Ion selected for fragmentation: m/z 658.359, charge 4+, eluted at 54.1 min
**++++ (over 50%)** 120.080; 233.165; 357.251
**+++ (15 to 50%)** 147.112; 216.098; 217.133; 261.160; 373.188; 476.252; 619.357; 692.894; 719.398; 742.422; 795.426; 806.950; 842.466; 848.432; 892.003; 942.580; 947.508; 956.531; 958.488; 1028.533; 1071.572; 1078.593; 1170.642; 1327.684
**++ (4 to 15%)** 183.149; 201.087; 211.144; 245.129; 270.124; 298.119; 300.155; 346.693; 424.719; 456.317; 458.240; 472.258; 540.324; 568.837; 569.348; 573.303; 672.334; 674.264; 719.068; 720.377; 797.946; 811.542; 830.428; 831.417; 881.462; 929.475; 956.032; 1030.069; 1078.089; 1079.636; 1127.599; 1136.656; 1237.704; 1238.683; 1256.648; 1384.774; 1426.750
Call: FLSQPFQVAEVFTGHMGK(cam)LVPLK, 70%
Fragment annotation:
147.112: y1
357.251: y3
456.317: y4
811.542: y7
942.580: y8
1079.636: y9
540.324: y9(2+)
1136.656: y10
568.837: y10(2+)
1237.704: y11
619.357: y11(2+)
1384.774: y12
692.894: y12(2+)
742.422: y13(2+)
806.950: y14(2+)
842.466: y15(2+)
892.003: y16(2+)
956.032: y17(2+)
1078.089: y19(2+)
719.068: y19(3+)
261.160: b2
476.252: b4
573.303: b5
720.377: b6
848.432: b7
947.508: b8
797.946: y14-H2O(2+)
458.240: b4-H2O
830.428: b7-H2O
831.417: b7-NH3
929.475: b8-H2O
233.165: a2
183.149: internal-PL-CO
201.087: internal-AE
211.144: internal-PL
216.098: internal-SQ
217.133: internal-PF-CO
245.129: internal-PF
300.155: internal-VAE
373.188: internal-QPF
472.258: internal-PFQV
672.334: internal-PFQVAE
120.080: immonium F
719.398: y19(3+) M+1
956.531: y17(2+) M+1
1078.593: y19(2+) M+1

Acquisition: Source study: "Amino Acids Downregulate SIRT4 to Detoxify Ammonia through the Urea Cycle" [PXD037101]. Organism(s): Mus musculus. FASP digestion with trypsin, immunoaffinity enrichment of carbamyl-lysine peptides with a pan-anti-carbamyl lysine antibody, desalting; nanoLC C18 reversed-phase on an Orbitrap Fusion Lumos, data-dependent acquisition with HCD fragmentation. The sample: material: liver; extract: carbamyl-lysine peptide immunoenrichment. Proteins were proteolysed with trypsin. Mass spectrometer Orbitrap Fusion Lumos, fragmentation HCD.